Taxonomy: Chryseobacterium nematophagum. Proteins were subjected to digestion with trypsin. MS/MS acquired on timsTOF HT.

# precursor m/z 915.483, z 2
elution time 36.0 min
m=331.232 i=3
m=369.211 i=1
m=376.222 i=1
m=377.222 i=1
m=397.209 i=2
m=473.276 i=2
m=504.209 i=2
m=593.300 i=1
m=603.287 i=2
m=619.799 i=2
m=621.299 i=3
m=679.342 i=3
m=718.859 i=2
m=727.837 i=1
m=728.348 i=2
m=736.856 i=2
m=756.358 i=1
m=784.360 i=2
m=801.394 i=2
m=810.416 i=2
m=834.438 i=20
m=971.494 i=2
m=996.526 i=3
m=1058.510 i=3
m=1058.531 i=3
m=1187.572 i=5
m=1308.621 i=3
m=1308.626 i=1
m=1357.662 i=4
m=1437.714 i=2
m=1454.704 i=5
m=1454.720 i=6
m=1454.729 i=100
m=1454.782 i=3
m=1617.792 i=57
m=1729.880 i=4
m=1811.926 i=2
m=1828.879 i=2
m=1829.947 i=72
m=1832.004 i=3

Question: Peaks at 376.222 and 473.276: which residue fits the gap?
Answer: The spacing of 97.054 matches proline (P), whose residue mass is 97.053.

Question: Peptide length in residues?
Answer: Residues: 16.

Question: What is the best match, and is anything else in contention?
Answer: VIYPGLESHPQYDLAK 0.99

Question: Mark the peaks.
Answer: {"y13": 1454.73, "prec": 1829.95, "y14": 1617.79, "y7": 834.44, "y10": 1187.57, "y12": 1357.66, "b9": 996.53, "y12²⁺": 679.34, "y3": 331.23, "int(PGLESH)": 621.30, "y9": 1058.53, "b4": 473.28, "y13-H2O²⁺": 718.86, "y8": 971.49, "y13-NH3": 1437.71, "int(PGLE)": 397.21, "int(PQYD)": 504.21, "b3": 376.22}